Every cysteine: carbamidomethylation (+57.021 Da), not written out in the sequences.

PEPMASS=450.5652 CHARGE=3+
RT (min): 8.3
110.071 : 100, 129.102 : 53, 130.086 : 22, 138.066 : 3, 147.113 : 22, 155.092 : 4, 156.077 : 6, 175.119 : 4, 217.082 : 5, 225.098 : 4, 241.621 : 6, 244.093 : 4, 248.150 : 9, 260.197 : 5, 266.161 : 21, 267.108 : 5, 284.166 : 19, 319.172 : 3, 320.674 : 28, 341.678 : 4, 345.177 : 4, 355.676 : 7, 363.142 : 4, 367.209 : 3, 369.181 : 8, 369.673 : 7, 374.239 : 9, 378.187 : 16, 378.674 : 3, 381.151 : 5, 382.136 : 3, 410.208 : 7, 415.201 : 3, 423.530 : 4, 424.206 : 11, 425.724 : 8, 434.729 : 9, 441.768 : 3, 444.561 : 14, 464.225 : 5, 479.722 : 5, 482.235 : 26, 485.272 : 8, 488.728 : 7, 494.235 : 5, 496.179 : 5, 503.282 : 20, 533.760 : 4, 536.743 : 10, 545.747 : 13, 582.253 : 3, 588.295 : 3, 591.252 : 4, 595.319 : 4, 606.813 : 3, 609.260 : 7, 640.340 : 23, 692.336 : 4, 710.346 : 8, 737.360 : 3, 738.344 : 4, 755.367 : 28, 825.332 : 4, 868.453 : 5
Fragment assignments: imm H (110.071) | y1-H2O (129.102) | y6 (755.367) | y5 2+ (320.674) | b4 (482.235) | y5 (640.340) | y1-NH3 (130.086) | y1 (147.113) | b2 (266.161) | y4 (503.282) | y6 2+ (378.187) | parent-H2O 3+ (444.561) | b9 2+ (545.747) | b7 2+ (424.206) | b9-H2O 2+ (536.743) | y7 2+ (434.729) | y3 (374.239) | b2-H2O (248.150) | y7-H2O 2+ (425.724) | b6 (710.346) | y6-H2O 2+ (369.181) | y4-H2O (485.272) | y6-NH3 2+ (369.673) | b8 2+ (488.728) | b6 2+ (355.676) | b4 2+ (241.621) | int N[Deamidated]HEN (496.179) | y2 (260.197) | b8-H2O 2+ (479.722) | int HENL (494.235) | int TD (217.082) | y7 (868.453) | b4-H2O (464.225) | int HE (267.108) | int HEN (381.151) | b5 (595.319) | int KTD (345.177) | b6-H2O (692.336) | int EN (244.093) | int HEN-H2O (363.142) | y9-H2O 2+ (533.760) | y6-NH3 (738.344) | b3 (367.209) | b7-H2O 2+ (415.201) | y10 2+ (606.813) | y6-H2O (737.360) | int N[Deamidated]HE (382.136)
Top candidate: HKTDLN[Deamidated]HENLK
Chance of being right: 0.99
Other contenders: none
Chemical formula: C57H92N18O20
Precursor error: +0.2 ppm
Protein match: Creatine kinase M-type (CKM, P06732)
Residues: 106-116
Taxon: Homo sapiens
Neutral mass: 1348.674 Da
Order taken from the database: none

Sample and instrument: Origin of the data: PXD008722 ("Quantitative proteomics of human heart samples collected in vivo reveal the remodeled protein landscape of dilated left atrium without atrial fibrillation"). organism=Homo sapiens. Experimental condition: material: right atrium biopsy; clinical group: mitral valve regurgitation; fraction: 1. Protease: trypsin. Fragmentation: HCD; instrument: Q Exactive.